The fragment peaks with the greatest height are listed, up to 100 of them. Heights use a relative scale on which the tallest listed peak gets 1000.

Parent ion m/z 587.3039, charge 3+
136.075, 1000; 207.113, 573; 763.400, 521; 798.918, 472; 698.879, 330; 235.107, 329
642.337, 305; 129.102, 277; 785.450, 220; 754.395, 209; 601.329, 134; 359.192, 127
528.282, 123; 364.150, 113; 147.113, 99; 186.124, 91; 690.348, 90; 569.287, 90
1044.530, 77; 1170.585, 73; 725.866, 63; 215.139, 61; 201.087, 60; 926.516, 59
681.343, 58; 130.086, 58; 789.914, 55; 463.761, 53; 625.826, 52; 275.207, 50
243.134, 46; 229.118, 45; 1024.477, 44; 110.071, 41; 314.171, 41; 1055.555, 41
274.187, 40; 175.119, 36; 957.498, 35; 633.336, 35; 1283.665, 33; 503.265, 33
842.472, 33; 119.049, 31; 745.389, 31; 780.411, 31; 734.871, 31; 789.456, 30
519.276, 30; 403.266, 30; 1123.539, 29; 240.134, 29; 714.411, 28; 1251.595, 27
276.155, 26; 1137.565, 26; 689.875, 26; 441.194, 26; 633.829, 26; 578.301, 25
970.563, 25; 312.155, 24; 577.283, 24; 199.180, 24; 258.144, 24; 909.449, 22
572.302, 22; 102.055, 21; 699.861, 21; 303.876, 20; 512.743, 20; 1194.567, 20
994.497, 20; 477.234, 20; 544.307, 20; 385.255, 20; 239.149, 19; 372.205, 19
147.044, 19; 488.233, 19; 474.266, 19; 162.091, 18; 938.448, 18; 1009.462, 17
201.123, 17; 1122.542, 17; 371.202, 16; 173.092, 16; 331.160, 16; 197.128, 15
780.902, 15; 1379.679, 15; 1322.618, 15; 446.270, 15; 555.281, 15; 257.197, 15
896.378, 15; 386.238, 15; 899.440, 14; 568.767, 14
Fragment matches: 136.08 is imm(Y), 207.11 is a2, 763.40 is y12++, 798.92 is y13++, 698.88 is y11++, 235.11 is b2, 642.34 is y10++, 129.10 is y1-H2O, 754.40 is y12-H2O++, 528.28 is y8++, 364.15 is b3, 147.11 is y1, 1170.59 is y9, 215.14 is EL-CO internal, 201.09 is AE internal, 926.52 is y7, 130.09 is y1-NH3, 789.91 is y13-H2O++, 463.76 is y7++, 275.21 is y2, 243.13 is EL internal, 229.12 is LD internal, 110.07 is imm(H), 314.17 is AEL internal, 1055.56 is y8, 633.34 is y10-H2O++, 1283.67 is y10, 789.46 is y6, 519.28 is y8-H2O++, 403.27 is y3, 689.88 is y11-H2O++, 633.83 is y10-NH3++, 577.28 is y9-NH3++, 258.14 is y4-NH3++, 572.30 is b5-H2O, 102.06 is imm(E), 477.23 is b4, 385.26 is y3-H2O, 201.12 is LD-CO internal, 173.09 is AE-CO internal, 257.20 is y2-H2O, 386.24 is y3-NH3
Candidate peptides: {"YAELLDEHRTEQKK": "high"}
Chemical formula: C76H122N22O26
Calculated mass: 1758.8901 Da
Share of listed intensity explained: 72%
Cleavages seen: 11 of 13
Neutral mass: 1758.890 Da
Residues the ladder does not order: R9-E11

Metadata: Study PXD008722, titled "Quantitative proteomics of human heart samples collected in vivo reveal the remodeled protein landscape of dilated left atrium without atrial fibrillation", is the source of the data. The analysed material came from Homo sapiens. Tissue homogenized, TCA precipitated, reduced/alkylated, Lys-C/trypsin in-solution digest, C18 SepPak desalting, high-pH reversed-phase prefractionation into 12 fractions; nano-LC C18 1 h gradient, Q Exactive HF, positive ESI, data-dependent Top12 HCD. Proteins were proteolysed with trypsin. Precursor fragmentation: HCD.